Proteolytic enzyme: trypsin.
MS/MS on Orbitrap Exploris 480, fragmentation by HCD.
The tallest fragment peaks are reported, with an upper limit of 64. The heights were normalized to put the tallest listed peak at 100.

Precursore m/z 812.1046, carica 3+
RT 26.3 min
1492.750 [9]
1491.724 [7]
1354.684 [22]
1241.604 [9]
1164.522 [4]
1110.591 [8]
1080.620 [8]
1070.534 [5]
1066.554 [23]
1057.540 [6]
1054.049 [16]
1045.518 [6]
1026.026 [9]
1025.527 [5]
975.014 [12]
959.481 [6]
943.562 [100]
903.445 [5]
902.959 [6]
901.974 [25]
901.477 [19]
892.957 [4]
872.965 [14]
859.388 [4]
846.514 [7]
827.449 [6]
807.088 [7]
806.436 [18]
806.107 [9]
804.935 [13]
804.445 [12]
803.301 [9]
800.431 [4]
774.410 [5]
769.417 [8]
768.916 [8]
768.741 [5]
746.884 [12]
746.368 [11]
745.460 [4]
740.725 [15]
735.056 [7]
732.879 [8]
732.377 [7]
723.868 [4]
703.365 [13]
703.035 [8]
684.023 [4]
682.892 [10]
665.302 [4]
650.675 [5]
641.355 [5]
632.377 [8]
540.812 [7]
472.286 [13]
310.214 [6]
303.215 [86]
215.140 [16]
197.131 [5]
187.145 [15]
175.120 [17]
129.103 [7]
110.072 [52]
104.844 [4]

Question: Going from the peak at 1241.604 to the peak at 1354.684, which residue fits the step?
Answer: Difference 113.080, in line with leucine or isoleucine (L/I) (residue mass 113.084).

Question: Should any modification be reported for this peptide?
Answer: None to report.

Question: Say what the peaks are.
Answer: 175.120 [y1 +R], 303.215 [y2 +K], 632.377 [y5 +LTD], 745.460 [y6 +I], 846.514 [y7 +T], 943.562 [y8 +P], 472.286 [y8++], 1080.620 [y9 +H], 540.812 [y9++], 682.892 [y12++ +GNL], 768.916 [y14++ +GD], 804.445 [y15++ +A], 872.965 [y16++ +H], 901.477 [y17++ +G], 975.014 [y18++ +F], 1025.527 [y19++ +T], 1054.049 [y20++ +G], 703.035 [y20+++], 1110.591 [y21++ +I], 740.725 [y21+++], 774.410 [y22+++ +T], 215.140 [b2 +LT], 827.449 [b8], 1070.534 [b11 +AGD], 1241.604 [b13 +GN], 1354.684 [b14 +L], 1491.724 [b15 +H], 746.368 [b15++], 901.974 [b18++ +PTI], 1066.554 [b21++ +LTD], 1045.518 [y20-NH3++], 197.131 [b2-H2O], 310.214 [b3-H2O], 892.957 [b18-H2O++], 1057.540 [b21-H2O++], 187.145 [a2], 806.107 [prec-H2O+++], 806.436 [prec-NH3+++], 641.355 [int. PTILTD], 110.072 [immonium H], 703.365 [y20+++ isotope], 769.417 [y14++ isotope], 1026.026 [y19++ isotope]

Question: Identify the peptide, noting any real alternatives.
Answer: LTIGTFGHAGDGNLHPTILTDKR (0.99)